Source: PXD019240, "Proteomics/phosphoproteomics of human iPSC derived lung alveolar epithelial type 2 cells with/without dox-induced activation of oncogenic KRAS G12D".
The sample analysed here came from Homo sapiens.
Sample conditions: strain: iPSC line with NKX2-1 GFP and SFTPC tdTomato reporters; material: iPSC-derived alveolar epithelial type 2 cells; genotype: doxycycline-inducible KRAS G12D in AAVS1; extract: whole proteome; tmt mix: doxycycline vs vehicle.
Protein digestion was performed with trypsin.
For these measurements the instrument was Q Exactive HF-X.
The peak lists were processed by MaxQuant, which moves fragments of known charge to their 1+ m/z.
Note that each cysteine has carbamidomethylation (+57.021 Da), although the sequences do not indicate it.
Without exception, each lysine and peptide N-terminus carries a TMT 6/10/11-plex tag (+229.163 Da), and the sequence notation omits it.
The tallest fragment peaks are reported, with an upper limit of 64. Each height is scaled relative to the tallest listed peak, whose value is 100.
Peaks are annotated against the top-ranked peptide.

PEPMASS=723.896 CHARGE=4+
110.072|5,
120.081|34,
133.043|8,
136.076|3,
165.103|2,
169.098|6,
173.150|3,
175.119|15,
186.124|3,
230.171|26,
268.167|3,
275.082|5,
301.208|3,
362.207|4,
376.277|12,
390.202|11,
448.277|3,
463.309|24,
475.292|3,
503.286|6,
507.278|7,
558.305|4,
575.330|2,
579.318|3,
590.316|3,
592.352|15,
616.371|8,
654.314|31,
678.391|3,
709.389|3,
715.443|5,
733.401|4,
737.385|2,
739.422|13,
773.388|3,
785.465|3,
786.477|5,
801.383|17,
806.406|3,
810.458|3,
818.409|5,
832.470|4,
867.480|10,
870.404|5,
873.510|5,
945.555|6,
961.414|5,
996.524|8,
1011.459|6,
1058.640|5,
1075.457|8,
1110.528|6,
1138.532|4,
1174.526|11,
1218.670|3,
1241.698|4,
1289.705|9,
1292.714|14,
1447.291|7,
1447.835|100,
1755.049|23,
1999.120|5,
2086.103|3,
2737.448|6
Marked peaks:
* 120.081 = imm F
* 175.119 = y1
* 230.171 = intact tag
* 301.208 = b1
* 448.277 = b2
* 579.318 = b3
* 678.391 = b4
* 1138.532 = b8
* 1755.049 = y12
* 1999.120 = y14
Candidate: AFMVTDEDIRKQEELVQQVR 0.90
Modified residues: only the fixed ones
Explained intensity: 21%
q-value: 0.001
Organism: Homo sapiens
Measured neutral mass: 2891.555 Da